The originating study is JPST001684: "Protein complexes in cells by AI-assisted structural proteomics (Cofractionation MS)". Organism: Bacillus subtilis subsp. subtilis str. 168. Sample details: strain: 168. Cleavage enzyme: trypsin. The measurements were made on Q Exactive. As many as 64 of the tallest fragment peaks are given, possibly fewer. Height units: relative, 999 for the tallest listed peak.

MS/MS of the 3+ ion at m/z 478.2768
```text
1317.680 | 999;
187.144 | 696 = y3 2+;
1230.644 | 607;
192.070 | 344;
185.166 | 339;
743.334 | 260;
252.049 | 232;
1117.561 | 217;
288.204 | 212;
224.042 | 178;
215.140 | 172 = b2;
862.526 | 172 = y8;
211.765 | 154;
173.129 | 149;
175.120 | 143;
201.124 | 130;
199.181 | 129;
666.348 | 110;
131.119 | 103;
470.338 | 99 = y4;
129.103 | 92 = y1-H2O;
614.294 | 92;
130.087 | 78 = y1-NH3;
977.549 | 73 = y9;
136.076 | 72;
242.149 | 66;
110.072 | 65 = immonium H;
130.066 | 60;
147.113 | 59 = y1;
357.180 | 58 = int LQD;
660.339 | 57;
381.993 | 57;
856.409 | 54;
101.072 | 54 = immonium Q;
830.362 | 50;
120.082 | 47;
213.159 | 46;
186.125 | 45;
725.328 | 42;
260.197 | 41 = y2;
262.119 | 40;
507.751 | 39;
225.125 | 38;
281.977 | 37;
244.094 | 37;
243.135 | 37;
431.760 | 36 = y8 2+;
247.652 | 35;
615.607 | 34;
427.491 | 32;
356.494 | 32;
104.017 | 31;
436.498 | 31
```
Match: TILQDPSAHPIIK
Confidence in the match: 0.99
Mods: none; Molecular formula: C65H109N17O19; Calculated monoisotopic mass: 1431.8086 Da; Error: +0.0 ppm; Backbone bonds with an ion: 7 of 12; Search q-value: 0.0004; Taxon: Bacillus subtilis